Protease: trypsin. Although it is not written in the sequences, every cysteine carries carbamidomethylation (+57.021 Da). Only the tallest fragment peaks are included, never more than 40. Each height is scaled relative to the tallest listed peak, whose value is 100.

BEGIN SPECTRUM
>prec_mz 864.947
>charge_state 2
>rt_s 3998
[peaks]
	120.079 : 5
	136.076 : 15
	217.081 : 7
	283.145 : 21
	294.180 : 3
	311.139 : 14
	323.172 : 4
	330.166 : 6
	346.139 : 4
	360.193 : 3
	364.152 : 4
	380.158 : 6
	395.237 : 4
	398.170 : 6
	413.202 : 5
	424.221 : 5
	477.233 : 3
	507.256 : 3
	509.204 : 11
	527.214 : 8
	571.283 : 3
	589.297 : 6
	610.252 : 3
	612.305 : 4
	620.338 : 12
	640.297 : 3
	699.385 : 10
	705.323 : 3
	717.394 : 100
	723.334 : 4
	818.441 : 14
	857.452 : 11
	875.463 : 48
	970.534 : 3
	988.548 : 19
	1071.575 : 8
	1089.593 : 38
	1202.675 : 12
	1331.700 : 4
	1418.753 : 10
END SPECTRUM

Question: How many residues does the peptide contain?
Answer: Residue count: 15.

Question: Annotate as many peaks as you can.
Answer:
294.180	y2
620.338	y5
717.394	y6
818.441	y7
875.463	y8
988.548	y9
1089.593	y10
1202.675	y11
1418.753	y13
311.139	b2
398.170	b3
527.214	b4
640.297	b5
699.385	y6-H2O
857.452	y8-H2O
970.534	y9-H2O
1071.575	y10-H2O
380.158	b3-H2O
509.204	b4-H2O
723.334	b6-H2O
283.145	a2
612.305	a5
217.081	internal SE
323.172	internal PPQ
330.166	internal SEI
346.139	internal FSE-H2O
364.152	internal FSE
424.221	internal TPPQ
477.233	internal FSEI
571.283	internal PPQTF
120.079	imm. F
136.076	imm. Y

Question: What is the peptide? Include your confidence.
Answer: YFSEITLGTPPQTFK, 0.99